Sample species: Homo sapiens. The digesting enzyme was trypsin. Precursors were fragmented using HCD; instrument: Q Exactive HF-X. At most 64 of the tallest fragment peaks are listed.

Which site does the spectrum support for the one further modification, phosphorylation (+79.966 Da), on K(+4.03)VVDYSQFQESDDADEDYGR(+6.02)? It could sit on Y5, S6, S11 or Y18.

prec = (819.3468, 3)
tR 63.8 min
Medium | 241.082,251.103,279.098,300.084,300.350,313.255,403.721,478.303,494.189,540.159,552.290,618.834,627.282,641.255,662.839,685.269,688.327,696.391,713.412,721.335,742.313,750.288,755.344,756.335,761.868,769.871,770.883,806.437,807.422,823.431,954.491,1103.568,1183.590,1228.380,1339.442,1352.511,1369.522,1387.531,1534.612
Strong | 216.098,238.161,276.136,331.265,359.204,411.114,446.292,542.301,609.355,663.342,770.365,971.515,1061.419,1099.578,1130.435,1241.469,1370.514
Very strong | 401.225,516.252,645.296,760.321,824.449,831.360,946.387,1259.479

b7 at 824.449, b8 at 971.515 and b9 at 1099.578 can be matched with the modification on S11, but not with it on S6. The signal assigned to b5 at 609.355, b7 at 824.449 and b8 at 971.515 is compatible with S11 and not with Y5. The fragment evidence, y3 at 401.225, y6 at 760.321 and y7 at 831.360, agrees with S11 but not with Y18. S11 carries the modification: K(+4.03)VVDYSQFQES(+79.97)DDADEDYGR(+6.02).

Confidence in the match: 99%
Fragment matches: int SQ (216.098); y2 (238.161); int YS (251.103); int QF (276.136); int DY (279.098); b3-H2O (313.255); b3 (331.265); y3 (401.225); b7-H2O^2 (403.721); b4 (446.292); int DYSQ (494.189); y4 (516.252); b5 (609.355); y5-H2O (627.282); y5 (645.296); b6 (696.391); y6-H2O (742.313); y6 (760.321); b7-H2O (806.437); b7-NH3 (807.422); b7 (824.449); y7 (831.360); y8 (946.387); b8-NH3 (954.491); b8 (971.515); y9 (1061.419); b9 (1099.578); y10-H3PO4 (1130.435); y11-H3PO4 (1259.479); y11-H2O (1339.442); y12-H3PO4 (1387.531); y13-H3PO4 (1534.612)